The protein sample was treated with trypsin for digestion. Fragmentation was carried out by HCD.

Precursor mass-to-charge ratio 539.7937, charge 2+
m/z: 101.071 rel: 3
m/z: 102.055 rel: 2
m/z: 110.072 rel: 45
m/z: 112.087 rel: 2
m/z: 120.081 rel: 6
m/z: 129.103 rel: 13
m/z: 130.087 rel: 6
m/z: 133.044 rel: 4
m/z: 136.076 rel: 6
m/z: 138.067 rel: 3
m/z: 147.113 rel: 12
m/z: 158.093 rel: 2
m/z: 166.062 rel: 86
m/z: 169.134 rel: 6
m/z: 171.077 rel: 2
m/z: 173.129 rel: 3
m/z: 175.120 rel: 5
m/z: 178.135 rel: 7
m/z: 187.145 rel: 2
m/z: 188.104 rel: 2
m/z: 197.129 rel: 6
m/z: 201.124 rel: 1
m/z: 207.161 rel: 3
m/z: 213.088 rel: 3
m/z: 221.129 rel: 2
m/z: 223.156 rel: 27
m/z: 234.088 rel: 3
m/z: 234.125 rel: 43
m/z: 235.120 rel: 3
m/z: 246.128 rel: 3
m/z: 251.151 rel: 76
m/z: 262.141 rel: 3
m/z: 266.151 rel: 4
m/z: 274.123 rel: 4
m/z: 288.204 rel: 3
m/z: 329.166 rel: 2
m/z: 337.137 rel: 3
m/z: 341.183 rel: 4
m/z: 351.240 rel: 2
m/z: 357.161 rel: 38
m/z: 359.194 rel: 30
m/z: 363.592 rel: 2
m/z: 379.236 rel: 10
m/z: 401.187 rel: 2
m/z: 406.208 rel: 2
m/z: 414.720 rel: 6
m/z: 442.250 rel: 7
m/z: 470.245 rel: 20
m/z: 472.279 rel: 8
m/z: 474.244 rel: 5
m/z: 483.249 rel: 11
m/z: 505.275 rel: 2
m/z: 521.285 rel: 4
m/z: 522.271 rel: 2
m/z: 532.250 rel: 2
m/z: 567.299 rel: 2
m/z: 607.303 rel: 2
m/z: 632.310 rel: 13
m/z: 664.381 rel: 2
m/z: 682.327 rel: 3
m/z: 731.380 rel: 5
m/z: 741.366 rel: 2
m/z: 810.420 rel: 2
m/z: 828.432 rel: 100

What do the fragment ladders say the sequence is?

The precursor ion (m/z 539.7937, charge 2+) has a neutral mass of 1077.573 Da.

Start at 19.018 (water plus a proton) and follow the y series from the C-terminus:
y1 147.113: +128.095 = K
y2 262.141: +115.028 = D
y3 359.194: +97.053 = P
y4 472.279: +113.085 = L/I
y5 632.310: +160.031 = C(+57.02)
y6 731.380: +99.070 = V
y7 828.432: +97.052 = P
From the end of the y ladder to the whole peptide (MH+): 250.15 = perhaps H + L/I (order unknown)

b ladder as read from the N-terminus, with a proton (1.007) as the base:
b2 251.151: +250.144 = perhaps H + L/I (order unknown)
b(n) 607.303: +356.152 = a gap that this step does not resolve

Putting the steps together: [250.144 Da]PVC(cam)LPDK. This is not a full sequence. Any L could be I.

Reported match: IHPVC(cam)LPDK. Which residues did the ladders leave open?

The gap of 250.144 is IH, calculated 250.143.
Peptide mass: 1077.564 Da (calculated).

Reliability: highly likely
Ions assigned:
* 110.072 = imm(H)
* 129.103 = y1-H2O
* 130.087 = y1-NH3
* 133.044 = imm(C(cam))
* 147.113 = y1
* 169.134 = int. PV-CO
* 197.129 = int. PV
* 213.088 = int. PD
* 223.156 = a2
* 235.120 = int. HP
* 246.128 = int. C(cam)L-CO
* 251.151 = b2
* 262.141 = y2
* 274.123 = int. C(cam)L
* 341.183 = y3-H2O
* 357.161 = int. PVC(cam)
* 359.194 = y3
* 406.208 = y7-NH3^2
* 414.720 = y7^2
* 470.245 = int. PVC(cam)L
* 472.279 = y4
* 474.244 = y8-H2O^2
* 483.249 = y8^2
* 567.299 = int. PVC(cam)LP
* 607.303 = b5
* 632.310 = y5
* 682.327 = int. PVC(cam)LPD
* 731.380 = y6
* 810.420 = y7-H2O
* 828.432 = y7